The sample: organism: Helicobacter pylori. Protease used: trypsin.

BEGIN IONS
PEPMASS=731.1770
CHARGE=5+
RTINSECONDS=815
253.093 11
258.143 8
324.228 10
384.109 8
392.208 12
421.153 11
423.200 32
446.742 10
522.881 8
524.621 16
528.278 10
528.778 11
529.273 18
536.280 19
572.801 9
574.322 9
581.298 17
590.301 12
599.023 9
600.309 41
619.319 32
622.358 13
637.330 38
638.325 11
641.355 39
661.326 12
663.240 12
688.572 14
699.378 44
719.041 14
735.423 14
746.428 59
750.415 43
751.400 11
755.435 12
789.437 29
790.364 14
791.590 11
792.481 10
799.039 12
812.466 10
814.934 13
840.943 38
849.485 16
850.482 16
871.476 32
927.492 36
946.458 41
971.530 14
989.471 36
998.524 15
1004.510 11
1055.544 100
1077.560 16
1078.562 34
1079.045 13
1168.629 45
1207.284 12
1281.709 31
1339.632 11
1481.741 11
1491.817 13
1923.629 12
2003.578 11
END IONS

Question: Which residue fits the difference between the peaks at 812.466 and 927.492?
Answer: gap=115.026; residue=aspartate (D); residue mass=115.027

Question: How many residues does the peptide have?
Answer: The peptide is 34 residues long.

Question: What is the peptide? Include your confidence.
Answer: {"DHGLLTIVDNTFATPYC[Carbamidomethyl]QNPLLLGADIVAHSGTK": "near certain"}

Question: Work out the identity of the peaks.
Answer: 253.093 -> b2+ | 324.228 -> int(PLL) | 392.208 -> y4+ | 421.153 -> int(PYC[Carbamidomethyl]) | 423.200 -> b4+ | 528.278 -> y11++ | 528.778 -> y11++ isotope | 529.273 -> y5+ | 536.280 -> b5+ | 581.298 -> b11-H2O++ | 590.301 -> b11++ | 600.309 -> y6+ | 619.319 -> b6-H2O+ | 637.330 -> b6+ | 641.355 -> y13++ | 699.378 -> y7+ | 746.428 -> y15++ | 750.415 -> b7+ | 812.466 -> y8+ | 849.485 -> b8+ | 850.482 -> b8+ isotope | 927.492 -> y9+ | 998.524 -> y10+ | 1055.544 -> y11+ | 1077.560 -> y20++ | 1078.562 -> b10+ | 1168.629 -> y12+ | 1281.709 -> y13+ | 1481.741 -> b14-NH3+

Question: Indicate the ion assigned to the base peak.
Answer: m/z 1055.544 is due to y11+, that is, the last 11 residues (GADIVAHSGTK), charge 1+.

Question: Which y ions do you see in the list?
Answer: y4, y5, y6, y7, y8, y9, y10, y11, y12, y13, y15 and y20.